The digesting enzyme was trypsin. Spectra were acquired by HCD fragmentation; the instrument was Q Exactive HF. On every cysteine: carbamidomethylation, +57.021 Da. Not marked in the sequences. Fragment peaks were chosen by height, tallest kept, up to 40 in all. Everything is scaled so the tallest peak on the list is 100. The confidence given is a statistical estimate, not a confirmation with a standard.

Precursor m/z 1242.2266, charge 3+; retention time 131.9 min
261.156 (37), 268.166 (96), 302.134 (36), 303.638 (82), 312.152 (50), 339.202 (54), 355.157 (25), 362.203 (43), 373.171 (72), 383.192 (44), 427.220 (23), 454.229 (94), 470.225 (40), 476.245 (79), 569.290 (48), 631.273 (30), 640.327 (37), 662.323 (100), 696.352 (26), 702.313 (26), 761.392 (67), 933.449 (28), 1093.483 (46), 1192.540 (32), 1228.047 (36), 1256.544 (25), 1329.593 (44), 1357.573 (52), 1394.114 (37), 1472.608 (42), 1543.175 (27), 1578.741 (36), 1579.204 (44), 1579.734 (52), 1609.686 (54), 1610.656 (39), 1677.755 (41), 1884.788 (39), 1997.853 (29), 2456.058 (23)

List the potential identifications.
ASVDPVAADLEMAAGLTDIFQHDTYCGDVWNTNK (firm, 99%)

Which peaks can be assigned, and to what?
- 261.156: y2
- 268.166: int(PVA)
- 302.134: int(SVD)
- 312.152: int(VDP)
- 339.202: int(PVAA)
- 355.157: b4-H2O
- 362.203: y3
- 373.171: b4
- 383.192: int(DPVA)
- 454.229: int(PVAAD)
- 470.225: b5
- 476.245: y4
- 569.290: b6
- 640.327: b7
- 662.323: y5
- 761.392: y6
- 933.449: y8
- 1093.483: y9
- 1192.540: y20++
- 1228.047: y21++
- 1256.544: y10
- 1357.573: y11
- 1472.608: y12
- 1543.175: y27++
- 1609.686: y13
- 1884.788: y15
- 1997.853: y16